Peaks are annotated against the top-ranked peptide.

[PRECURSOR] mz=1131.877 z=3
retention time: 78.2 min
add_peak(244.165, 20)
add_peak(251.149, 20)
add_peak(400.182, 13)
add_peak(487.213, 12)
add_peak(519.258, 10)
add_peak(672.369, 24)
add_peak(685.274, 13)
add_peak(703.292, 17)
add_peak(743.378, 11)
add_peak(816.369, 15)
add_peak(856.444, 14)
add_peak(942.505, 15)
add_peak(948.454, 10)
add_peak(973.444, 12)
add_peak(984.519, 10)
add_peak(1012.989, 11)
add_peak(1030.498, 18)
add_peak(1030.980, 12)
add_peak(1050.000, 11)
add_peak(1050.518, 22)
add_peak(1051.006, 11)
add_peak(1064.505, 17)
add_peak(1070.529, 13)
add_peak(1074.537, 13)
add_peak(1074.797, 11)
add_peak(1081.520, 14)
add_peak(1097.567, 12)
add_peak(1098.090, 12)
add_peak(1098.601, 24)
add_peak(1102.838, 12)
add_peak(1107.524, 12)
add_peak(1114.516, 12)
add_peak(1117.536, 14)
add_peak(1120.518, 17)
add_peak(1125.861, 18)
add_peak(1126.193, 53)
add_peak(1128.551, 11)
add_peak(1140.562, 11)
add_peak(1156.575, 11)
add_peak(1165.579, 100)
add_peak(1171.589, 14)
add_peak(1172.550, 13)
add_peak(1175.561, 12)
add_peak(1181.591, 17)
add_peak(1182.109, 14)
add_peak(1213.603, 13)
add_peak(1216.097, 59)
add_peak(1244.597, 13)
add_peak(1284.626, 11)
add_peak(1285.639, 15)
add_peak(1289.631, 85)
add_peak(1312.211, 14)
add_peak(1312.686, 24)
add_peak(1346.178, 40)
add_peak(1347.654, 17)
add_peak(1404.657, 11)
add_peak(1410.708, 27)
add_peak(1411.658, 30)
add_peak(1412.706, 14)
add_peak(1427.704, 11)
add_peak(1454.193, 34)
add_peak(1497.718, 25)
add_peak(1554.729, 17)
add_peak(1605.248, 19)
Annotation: 1012.99 is y16²⁺ | 1081.52 is y17²⁺ +H | 1165.58 is y19²⁺ +PA | 1216.10 is y20²⁺ +T | 1289.63 is y21²⁺ +F | 1346.18 is y22²⁺ +I | 1410.71 is y23²⁺ +E | 1454.19 is y24²⁺ +S | 1497.72 is y25²⁺ +S | 1554.73 is y26²⁺ +N | 1605.25 is y27²⁺ +T | 400.18 is b4 | 487.21 is b5 +S | 703.29 is b7 +SE | 816.37 is b8 +I | 1064.51 is b10 +FT | 1120.52 is y9-NH3 | 1156.58 is y19-H2O²⁺ | 685.27 is b7-H2O | 1125.86 is p-H2O³⁺ | 1126.19 is p-NH3³⁺
Top hit: SPTNSSEIFTPAHEENVRFIYEAWQGVER [0.90]
Mods: none
Chemical formula: C151H221N41O49
Bond coverage: 11 of 28
Organism: Mus musculus

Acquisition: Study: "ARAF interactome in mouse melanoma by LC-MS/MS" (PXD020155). Taxon: Mus musculus. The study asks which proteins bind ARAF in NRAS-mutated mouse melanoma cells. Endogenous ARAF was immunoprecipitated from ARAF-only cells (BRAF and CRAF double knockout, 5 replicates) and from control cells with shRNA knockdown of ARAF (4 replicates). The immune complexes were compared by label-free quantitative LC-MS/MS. Experimental condition: strain: NRAS-mutated mouse melanoma cells; material: cultured melanoma cells; medium: HAM F-12 with 10% fetal bovine serum; extract: anti-ARAF immunoprecipitation, on-bead tryptic digest. Proteins were cut into peptides with trypsin. Acquired on Q Exactive HF-X with HCD.